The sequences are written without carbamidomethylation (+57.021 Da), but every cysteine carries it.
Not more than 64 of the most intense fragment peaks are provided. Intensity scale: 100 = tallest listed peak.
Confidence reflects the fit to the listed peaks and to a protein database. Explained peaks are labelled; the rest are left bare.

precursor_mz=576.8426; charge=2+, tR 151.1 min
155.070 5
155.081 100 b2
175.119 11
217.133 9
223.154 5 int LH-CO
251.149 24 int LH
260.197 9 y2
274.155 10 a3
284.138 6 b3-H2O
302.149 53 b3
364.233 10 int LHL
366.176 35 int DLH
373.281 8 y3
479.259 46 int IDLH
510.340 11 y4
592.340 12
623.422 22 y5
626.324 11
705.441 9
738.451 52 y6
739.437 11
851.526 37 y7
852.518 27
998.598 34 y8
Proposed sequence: GPFIDLHLLK, very high
Modified residues: none | Formula: C56H89N13O13 | Monoisotopic mass: 1151.6703 Da | Error: +0.3 ppm | Protein match: Small ribosomal subunit protein uS19 (rpsS, Q9HWD9) | Protein positions: 8-17 | Order taken from the database: G1-P2, L9-K10

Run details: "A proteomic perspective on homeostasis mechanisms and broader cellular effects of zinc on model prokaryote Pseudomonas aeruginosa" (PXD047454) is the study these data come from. Organism: Pseudomonas aeruginosa PAO1. Recorded for this sample: material: cells; medium: M9 minimal medium; time: 16 h (mid-log phase). The enzyme used for digestion was trypsin. Source instrument: Q Exactive.